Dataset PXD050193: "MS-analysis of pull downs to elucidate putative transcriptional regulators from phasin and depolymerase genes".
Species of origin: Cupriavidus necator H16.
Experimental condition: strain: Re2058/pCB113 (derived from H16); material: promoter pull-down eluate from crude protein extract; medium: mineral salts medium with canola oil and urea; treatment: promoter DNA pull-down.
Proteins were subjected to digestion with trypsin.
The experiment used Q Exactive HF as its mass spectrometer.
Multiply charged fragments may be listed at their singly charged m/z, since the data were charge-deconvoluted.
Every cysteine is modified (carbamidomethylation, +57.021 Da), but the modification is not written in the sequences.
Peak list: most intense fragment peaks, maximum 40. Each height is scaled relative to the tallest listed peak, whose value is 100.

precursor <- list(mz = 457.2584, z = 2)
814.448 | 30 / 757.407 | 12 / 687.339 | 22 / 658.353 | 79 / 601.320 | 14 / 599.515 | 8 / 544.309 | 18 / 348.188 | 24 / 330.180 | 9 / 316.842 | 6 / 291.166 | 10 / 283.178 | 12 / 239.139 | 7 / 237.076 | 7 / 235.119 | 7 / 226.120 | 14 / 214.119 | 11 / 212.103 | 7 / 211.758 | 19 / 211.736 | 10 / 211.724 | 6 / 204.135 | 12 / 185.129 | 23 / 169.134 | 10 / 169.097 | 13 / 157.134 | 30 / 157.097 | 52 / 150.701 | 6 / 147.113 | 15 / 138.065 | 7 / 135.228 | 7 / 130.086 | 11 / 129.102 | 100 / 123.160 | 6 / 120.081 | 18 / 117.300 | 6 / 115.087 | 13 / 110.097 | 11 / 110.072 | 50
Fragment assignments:
147.113	y1 +K
204.135	y2 +G
291.166	y3 +S
348.188	y4 +G
544.309	y6 +PV
658.353	y8 +GG
814.448	y10 +GV
157.097	b2 +VG
130.086	y1-NH3
330.180	y4-H2O
129.102	a2
212.103	internal GGP
214.119	internal GVG
Top hit: VGVGGPVGSGK
Estimated confidence: almost certain
Alternatives: n/a
Modifications: none | Calculated mass: 912.5029 Da | Precursor mass error: -0.7 ppm | Intensity explained: 52% | Bonds covered: 8 of 10 | Organism: Cupriavidus necator | Measured neutral mass: 912.502 Da | Residues whose order the peaks leave open: P6-V7